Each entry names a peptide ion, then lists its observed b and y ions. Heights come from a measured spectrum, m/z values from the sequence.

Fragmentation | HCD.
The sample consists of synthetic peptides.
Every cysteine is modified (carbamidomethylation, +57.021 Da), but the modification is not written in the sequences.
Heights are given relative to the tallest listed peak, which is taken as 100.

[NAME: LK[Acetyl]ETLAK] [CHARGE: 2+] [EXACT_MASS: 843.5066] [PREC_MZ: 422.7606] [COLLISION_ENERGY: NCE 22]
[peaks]
731.430=56 [y6];
698.408=7 [b6];
627.371=6 [b5];
561.324=100 [y5];
514.287=4 [b4];
432.282=12 [y4];
413.239=6 [b3];
366.219=14 [y6++];
331.234=3 [y3];
284.197=42 [b2];
218.150=11 [y2];
147.113=51 [y1]
$$$$

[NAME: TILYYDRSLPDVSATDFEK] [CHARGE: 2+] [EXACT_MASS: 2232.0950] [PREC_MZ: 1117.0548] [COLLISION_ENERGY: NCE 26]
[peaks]
1337.674=25 [b11];
1125.594=50 [b9];
1108.516=100 [y10];
896.436=25 [y8];
423.224=50 [y3]
$$$$

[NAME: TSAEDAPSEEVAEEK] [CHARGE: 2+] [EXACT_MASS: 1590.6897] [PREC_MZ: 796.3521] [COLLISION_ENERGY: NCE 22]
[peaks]
1445.591=2 [b14];
1403.617=5 [y13];
1332.580=9 [y12];
1316.549=2 [b13];
1203.538=24 [y11];
1187.506=2 [b12];
1116.469=3 [b11];
1088.511=21 [y10];
1017.474=100 [y9];
920.421=4 [y8];
888.358=1 [b9];
833.389=2 [y7];
745.828=3 [y14++];
704.346=3 [y6];
702.312=17 [y13++];
672.284=1 [b7];
666.794=3 [y12++];
575.231=28 [b6];
509.240=2 [y9++];
504.194=14 [b5];
476.235=9 [y4];
405.198=4 [y3];
389.167=12 [b4];
276.155=5 [y2];
260.124=4 [b3];
189.087=4 [b2];
147.113=2 [y1]
$$$$

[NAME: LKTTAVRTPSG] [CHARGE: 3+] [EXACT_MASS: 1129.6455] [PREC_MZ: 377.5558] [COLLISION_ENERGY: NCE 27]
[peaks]
889.474=1 [y9];
788.426=3 [y8];
687.378=8 [y7];
616.341=36 [y6];
528.314=15 [b10++];
517.273=53 [y5];
515.319=24 [b5];
509.288=9 [y10++];
484.798=6 [b9++];
444.282=7 [b4];
436.272=100 [b8++];
385.748=14 [b7++];
361.172=5 [y4];
343.234=8 [b3];
307.697=1 [b6++];
260.124=9 [y3];
258.163=6 [b5++];
242.186=40 [b2];
222.644=3 [b4++];
163.071=18 [y2]
$$$$